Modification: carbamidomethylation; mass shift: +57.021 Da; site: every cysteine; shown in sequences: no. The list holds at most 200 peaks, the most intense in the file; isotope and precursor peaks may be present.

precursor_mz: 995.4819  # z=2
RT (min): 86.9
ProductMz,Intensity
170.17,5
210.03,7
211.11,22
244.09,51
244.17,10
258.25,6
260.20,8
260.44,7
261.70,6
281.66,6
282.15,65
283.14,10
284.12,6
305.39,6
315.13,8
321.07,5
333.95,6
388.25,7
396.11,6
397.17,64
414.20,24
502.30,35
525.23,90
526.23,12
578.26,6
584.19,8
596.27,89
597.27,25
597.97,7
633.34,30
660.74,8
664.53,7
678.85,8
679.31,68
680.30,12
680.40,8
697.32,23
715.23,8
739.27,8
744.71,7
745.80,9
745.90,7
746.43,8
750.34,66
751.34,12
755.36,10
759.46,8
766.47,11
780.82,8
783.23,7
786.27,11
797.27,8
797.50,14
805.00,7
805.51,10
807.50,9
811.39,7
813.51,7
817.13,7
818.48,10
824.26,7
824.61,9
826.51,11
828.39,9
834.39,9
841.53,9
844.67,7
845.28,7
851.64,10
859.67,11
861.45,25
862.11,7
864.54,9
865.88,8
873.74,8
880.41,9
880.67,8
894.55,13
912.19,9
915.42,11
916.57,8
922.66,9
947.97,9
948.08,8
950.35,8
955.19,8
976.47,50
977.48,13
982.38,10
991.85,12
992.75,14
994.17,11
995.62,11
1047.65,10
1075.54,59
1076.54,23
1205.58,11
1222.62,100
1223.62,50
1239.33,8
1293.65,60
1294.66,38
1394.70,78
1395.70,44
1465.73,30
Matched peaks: 211.11 b2, 244.09 internal-DQ, 260.20 y2, 282.15 b3, 315.13 internal-ADQ, 388.25 y3, 397.17 b4, 502.30 y4, 525.23 b5, 526.23 b5 iso1, 578.26 b6-H2O, 596.27 b6, 597.27 b6 iso1, 633.34 y5, 679.31 b7-H2O, 697.32 b7, 746.43 y6, 750.34 b8-H2O, 751.34 b8-H2O iso1, 861.45 y7, 915.42 b9, 976.47 y8, 977.48 y8 iso1, 1075.54 y9, 1076.54 y9 iso1, 1205.58 y10-NH3, 1222.62 y10, 1223.62 y10 iso1, 1293.65 y11, 1294.66 y11 iso1, 1394.70 y12, 1395.70 y12 iso1, 1465.73 y13
Interpretation: IN(-17.03)ADQATAFVDDLMNQIK (likely, 70%)
Measured neutral mass: 1988.949 Da

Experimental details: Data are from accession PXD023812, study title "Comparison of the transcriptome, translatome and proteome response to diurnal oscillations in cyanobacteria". Organism of origin: Synechocystis sp. PCC 6803 substr. GT-I. Digestion was done with trypsin. Spectra from Q Exactive HF, fragmentation method HCD.